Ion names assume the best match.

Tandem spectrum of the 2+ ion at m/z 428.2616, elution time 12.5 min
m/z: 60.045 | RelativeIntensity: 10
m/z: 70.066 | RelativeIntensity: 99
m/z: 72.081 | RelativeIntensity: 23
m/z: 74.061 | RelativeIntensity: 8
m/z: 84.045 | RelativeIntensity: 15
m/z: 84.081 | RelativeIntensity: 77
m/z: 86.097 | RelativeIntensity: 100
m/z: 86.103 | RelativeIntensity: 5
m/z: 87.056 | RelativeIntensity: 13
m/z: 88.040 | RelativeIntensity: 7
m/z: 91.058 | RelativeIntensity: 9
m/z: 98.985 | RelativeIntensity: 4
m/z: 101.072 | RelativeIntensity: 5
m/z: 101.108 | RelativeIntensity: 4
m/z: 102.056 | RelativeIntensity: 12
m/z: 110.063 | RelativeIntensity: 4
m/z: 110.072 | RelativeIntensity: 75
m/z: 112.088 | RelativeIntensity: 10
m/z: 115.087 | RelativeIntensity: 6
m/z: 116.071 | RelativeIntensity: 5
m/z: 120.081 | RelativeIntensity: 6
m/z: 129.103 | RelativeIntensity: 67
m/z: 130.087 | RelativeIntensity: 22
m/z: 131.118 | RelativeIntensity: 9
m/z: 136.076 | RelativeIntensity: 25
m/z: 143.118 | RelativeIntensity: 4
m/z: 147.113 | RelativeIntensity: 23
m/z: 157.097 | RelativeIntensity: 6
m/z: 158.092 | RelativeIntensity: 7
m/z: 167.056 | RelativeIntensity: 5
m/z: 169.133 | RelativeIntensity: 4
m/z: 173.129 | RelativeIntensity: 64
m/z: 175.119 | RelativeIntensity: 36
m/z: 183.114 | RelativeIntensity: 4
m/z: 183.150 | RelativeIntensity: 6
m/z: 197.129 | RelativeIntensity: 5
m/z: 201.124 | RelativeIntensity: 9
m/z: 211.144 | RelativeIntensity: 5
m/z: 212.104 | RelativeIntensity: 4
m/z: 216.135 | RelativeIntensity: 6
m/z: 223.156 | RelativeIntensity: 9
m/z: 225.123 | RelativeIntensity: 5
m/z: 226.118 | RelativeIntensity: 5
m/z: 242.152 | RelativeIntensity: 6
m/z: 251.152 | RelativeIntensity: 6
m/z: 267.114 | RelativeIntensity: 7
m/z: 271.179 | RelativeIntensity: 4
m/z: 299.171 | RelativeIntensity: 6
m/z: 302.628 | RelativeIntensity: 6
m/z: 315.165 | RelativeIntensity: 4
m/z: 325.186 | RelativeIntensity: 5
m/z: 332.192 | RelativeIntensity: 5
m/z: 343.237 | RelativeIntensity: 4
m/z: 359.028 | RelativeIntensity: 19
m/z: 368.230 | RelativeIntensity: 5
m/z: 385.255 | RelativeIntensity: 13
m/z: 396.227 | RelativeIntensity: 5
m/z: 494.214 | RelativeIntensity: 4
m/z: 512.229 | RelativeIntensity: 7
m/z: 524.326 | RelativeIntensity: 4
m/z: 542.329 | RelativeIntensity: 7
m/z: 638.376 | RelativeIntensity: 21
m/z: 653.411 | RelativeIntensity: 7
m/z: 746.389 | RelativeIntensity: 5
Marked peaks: 175.119 y1 | 385.255 y3 | 271.179 y4^2 | 201.124 b2 | 315.165 b3 | 158.092 y1-NH3 | 368.230 y3-NH3 | 524.326 y4-NH3 | 638.376 y5-NH3 | 183.114 b2-H2O | 60.045 a1 | 173.129 a2 | 70.066 immonium P | 86.097 immonium L/I | 87.056 immonium N | 112.088 immonium R-NH3
Top hit: SINRPLR (moderate, 75%)
Precursor neutral mass: 854.509 Da

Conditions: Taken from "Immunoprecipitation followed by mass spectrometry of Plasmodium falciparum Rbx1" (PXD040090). The origin of the sample is Plasmodium falciparum 3D7. Sample conditions: genotype: episomal PfRbx1-myc expression; treatment: Myc-Trap immunoprecipitation; extract: anti-Myc immunoprecipitate eluate. Enzyme: trypsin. Fragment spectra were generated by HCD and measured on Q Exactive HF.